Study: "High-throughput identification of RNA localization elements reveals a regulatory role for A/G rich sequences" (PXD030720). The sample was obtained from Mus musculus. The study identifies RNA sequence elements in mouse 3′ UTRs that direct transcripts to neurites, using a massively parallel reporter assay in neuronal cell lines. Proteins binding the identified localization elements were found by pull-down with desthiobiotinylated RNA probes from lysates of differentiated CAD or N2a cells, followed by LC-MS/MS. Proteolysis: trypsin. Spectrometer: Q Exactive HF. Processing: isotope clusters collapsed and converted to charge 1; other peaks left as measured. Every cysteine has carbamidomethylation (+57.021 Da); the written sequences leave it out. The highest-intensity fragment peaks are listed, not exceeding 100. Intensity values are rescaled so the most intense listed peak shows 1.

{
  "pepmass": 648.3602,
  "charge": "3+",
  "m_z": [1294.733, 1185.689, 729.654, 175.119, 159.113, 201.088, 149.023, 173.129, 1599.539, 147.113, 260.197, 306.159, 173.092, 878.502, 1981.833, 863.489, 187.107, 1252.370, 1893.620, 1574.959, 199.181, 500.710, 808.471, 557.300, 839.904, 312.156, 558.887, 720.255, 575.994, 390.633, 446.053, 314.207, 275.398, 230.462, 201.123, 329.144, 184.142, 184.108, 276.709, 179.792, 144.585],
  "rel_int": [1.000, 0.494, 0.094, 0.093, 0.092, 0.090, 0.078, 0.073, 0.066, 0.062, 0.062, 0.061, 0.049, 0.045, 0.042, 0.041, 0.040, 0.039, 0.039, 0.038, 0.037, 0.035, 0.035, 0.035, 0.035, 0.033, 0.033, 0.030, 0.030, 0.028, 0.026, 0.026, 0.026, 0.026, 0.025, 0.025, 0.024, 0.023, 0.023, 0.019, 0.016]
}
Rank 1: AEQMGLKPPLEVYQVLK, probability 0.90
Explained intensity: 27%
Backbone bonds with an ion: 6 of 16
Neutral mass: 1942.059 Da
Fragment matches:
| m/z | ion |
|---|---|
| 1185.689 | y10+ |
| 201.088 | b2+ |
| 147.113 | y1+ |
| 260.197 | y2+ |
| 173.092 | a2+ |
| 878.502 | y7+ |
| 863.489 | y15-NH3++ |
| 329.144 | b3+ |